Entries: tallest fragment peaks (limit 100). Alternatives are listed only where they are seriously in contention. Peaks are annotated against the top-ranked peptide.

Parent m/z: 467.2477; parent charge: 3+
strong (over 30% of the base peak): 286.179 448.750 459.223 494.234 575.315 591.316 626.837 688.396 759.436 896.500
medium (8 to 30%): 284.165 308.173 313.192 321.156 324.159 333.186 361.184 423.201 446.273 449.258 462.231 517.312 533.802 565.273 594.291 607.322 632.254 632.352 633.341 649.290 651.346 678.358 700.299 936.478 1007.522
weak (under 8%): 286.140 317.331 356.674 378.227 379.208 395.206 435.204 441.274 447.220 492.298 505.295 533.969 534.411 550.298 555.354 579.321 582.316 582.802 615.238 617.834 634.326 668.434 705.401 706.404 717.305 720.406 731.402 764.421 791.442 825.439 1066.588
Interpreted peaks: 361.184 y3; 462.231 y4; 575.315 y5; 688.396 y6; 759.436 y7; 896.500 y8; 448.750 y8 2+; 505.295 y9 2+; 1066.588 y10; 533.802 y10 2+; 591.316 y11 2+; 626.837 y12 2+; 321.156 b6 2+; 356.674 b7 2+; 582.316 y11-H2O 2+; 582.802 y11-NH3 2+; 617.834 y12-H2O 2+; 286.140 int(DGL); 308.173 int(GLH); 379.208 int(GLHA); 423.201 int(DGLH)
Plausible peptides:
- FADGLHALLTDAR (99%)
Modified residues: none | Formula: C62H98N18O19 | Intensity explained: 51% | Cleavages seen: 10 of 12 | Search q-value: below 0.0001 | Protein match: Polyketide synthase type I (MXAN_3621, Q1D6B5) | Location: 825-837 | Neutral mass: 1398.721 Da | Stretches of unproven order: D11-R13

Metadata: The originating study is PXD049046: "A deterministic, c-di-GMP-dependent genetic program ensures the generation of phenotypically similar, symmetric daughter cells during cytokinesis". Source species: Myxococcus xanthus. Experimental condition: material: cells; treatment: biotin 100 µM and cephalexin 35 µg/ml; time: 4 h; medium: 1% CTT liquid medium; extract: streptavidin enrichment of biotinylated proteins, on-bead tryptic digest. The protease used was trypsin. Tandem mass spectra were obtained on Orbitrap Exploris 480 by means of HCD fragmentation.